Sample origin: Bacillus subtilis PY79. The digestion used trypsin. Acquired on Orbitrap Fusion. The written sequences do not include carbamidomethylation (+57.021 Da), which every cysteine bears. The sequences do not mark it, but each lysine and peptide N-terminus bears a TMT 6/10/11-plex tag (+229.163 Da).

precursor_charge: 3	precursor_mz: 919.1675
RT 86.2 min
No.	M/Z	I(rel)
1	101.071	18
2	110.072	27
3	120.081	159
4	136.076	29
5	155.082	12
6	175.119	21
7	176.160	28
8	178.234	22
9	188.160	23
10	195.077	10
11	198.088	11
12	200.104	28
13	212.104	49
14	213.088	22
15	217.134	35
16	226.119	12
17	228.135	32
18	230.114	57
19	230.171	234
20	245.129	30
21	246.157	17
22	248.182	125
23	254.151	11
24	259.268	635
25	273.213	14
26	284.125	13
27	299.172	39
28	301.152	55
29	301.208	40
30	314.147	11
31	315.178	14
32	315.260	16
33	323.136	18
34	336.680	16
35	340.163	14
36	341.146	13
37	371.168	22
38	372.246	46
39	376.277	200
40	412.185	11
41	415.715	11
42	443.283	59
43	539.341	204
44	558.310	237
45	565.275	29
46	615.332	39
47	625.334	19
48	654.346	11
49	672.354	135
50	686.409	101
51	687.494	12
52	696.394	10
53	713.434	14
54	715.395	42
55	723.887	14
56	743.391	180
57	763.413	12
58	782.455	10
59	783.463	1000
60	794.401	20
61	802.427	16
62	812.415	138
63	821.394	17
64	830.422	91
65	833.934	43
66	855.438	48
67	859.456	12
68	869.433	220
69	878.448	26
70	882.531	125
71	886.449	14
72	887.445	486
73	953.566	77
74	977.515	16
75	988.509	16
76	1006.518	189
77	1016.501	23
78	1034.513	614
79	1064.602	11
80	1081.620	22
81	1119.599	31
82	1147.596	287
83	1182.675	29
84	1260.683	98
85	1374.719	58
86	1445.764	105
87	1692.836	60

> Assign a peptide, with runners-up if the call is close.
AAADGGASGFILNAQTQAVPFYK
How sure: very strong, 99%
Other candidates: n/a

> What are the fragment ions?
imm(Q): 101.071
imm(F): 120.081
imm(Y): 136.076
internal AQ: 200.104
internal QT-H2O: 212.104
internal PF-CO: 217.134
internal LN: 228.135
internal QT: 230.114
cleaved tag: 230.171
internal PF: 245.129
a1: 273.213
internal LNA: 299.172
internal AQT: 301.152
b1: 301.208
internal NAQ: 314.147
b2: 372.246
y1: 376.277
b3: 443.283
y2: 539.341
b4: 558.310
b5: 615.332
b6-H2O: 654.346
b6: 672.354
y3: 686.409
a7: 715.395
b7: 743.391
y4: 783.463
a8: 802.427
b8-H2O: 812.415
b8: 830.422
a9: 859.456
b9-H2O: 869.433
y5: 882.531
b9: 887.445
y6: 953.566
a10: 1006.518
b10-H2O: 1016.501
b10: 1034.513
y7-NH3: 1064.602
y7: 1081.620
a11: 1119.599
b11: 1147.596
y8: 1182.675
b12: 1260.683
b13: 1374.719
b14: 1445.764